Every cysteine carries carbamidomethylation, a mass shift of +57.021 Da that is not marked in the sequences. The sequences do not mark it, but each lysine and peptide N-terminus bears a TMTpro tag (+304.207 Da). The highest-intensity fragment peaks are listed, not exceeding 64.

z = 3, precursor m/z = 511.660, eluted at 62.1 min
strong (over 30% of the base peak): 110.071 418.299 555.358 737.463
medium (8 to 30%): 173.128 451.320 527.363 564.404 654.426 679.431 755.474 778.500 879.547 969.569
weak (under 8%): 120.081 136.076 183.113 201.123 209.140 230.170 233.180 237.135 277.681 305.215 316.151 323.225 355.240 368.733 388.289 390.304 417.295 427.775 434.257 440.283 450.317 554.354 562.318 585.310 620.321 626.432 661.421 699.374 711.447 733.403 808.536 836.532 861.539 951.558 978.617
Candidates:
- IHVTVDLK	firm
Elemental formula: C58[13C]14H123N13[15N]4O18
Calculated mass: 1531.9583 Da
Bonds covered: 7 of 7
Protein's organism: Rattus norvegicus
Order taken from the database: none
Annotation: 110.07: Imm-H, 173.13: VT-CO internal, 183.11: VT-H2O internal, 201.12: VT internal, 209.14: HV-CO internal, 237.14: HV internal, 305.22: whole tag, 316.15: TVD internal, 390.30: a_1, 418.30: b_1, 427.78: b_5++, 451.32: y_1, 527.36: a_2, 555.36: b_2, 564.40: y_2, 626.43: a_3, 654.43: b_3, 661.42: y_3-H2O, 679.43: y_3, 737.46: b_4-H2O, 755.47: b_4, 778.50: y_4, 836.53: b_5-H2O, 861.54: y_5-H2O, 879.55: y_5, 951.56: b_6-H2O, 969.57: b_6, 978.62: y_6

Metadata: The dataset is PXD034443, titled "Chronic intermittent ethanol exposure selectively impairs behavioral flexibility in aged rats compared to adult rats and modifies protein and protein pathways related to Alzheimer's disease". The biological source of the sample is Rattus norvegicus. Conditions of this sample: material: hippocampus; time: young adult (8 weeks old at start); tmt mix: ethanol gavage and water gavage rats; fraction: 11. enzyme=trypsin. Note that the instrument was Q Exactive HF.